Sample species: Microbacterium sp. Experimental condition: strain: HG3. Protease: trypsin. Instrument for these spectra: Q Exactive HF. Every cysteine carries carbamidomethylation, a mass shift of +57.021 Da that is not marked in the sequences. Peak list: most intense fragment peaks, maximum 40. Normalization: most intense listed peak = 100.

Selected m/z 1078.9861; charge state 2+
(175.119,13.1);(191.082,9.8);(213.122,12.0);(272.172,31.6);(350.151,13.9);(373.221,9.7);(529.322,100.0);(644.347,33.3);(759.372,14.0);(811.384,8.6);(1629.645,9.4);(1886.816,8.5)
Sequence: YWADNGTFLTGGDDDTRPR
ID confidence: high, 90%
Close rivals: none close
Modified residues: none
Chemical formula: C93H133N27O33
Calculated mass: 2155.9559 Da
Error: +0.8 ppm
Explained intensity: 81%
Cleavages seen: 7 of 18
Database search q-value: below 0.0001
Protein match: Leucine--tRNA ligase (leuS, A0A4Y4B777)
Neutral mass: 2155.958 Da
Residues the ladder does not order: Y1-W2, A3-D4, N5-D13, T16-R17
Peak labels:
ion	m/z
y4	529.322
y5	644.347
y2	272.172
y6	759.372
b2	350.151
y1	175.119
y15^2	811.384